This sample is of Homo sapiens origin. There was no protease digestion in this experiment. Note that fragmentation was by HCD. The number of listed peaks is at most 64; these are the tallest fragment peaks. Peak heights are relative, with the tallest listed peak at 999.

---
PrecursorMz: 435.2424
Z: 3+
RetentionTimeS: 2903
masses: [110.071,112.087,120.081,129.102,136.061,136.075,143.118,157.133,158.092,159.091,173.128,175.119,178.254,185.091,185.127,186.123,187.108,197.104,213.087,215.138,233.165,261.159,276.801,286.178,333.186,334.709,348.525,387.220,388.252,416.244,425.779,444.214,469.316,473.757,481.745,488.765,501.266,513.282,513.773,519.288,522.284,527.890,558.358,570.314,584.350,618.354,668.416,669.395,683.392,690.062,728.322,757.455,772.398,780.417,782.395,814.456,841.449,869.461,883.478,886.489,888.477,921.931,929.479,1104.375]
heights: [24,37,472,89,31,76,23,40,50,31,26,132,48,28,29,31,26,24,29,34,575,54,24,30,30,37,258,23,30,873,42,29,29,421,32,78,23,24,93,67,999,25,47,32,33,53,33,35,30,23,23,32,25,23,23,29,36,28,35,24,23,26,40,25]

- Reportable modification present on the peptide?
  No modification to report.

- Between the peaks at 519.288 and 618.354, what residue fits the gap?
  Delta = 99.066; match: valine (V) (residue mass 99.068).

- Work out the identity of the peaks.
  - y1 +R, 175.119
- y3 +SA, 333.186
- y5 +SV, 519.288
- y6 +V, 618.354
- y8^2+ +GR, 416.244
- y9^2+ +D, 473.757
- y10^2+ +P, 522.284
- y10^3+, 348.525
- b2 +FI, 261.159
- y1-NH3, 158.092
- y8-NH3, 814.456
- y9-NH3, 929.479
- y10-H2O^2+, 513.282
- y10-NH3^2+, 513.773
- y11-NH3^2+, 570.314
- a2, 233.165
- int(PD-CO), 185.091
- int(VS), 187.108
- int(PD), 213.087
- int(VSV), 286.178
- imm. R-NH3, 112.087
- imm. F, 120.081

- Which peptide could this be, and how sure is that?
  {"FIPDGRVSVSAR": 0.99}